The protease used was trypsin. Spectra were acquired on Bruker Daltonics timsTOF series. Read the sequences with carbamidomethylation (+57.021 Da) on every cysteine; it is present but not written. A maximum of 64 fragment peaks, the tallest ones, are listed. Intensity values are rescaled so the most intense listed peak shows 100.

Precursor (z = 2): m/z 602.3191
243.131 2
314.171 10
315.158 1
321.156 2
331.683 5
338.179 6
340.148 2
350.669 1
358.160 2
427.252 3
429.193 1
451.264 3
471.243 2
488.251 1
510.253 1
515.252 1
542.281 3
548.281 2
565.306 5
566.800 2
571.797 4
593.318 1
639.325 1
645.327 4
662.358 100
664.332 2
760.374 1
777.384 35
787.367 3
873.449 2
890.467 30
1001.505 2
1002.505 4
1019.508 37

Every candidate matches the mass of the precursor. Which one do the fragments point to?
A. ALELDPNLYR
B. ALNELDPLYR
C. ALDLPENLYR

A
b and y ions matched in the spectrum: 14 for A, 5 for B and 7 for C.

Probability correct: 0.99
Matched peaks: y2 = 338.179 | y3 = 451.264 | y4 = 565.306 | y5 = 662.358 | y5^2 = 331.683 | y6 = 777.384 | y7 = 890.467 | y8 = 1019.508 | y8^2 = 510.253 | y9^2 = 566.800 | b3 = 314.171 | b4 = 427.252 | b5 = 542.281 | b6 = 639.325 | y2-17 = 321.156 | y4-17 = 548.281 | y5-17 = 645.327 | y7-17 = 873.449 | y8-18 = 1001.505 | precursor-18^2 = 593.318 | int. LE = 243.131 | int. ELD-18 = 340.148 | int. ELD = 358.160 | int. LELD = 471.243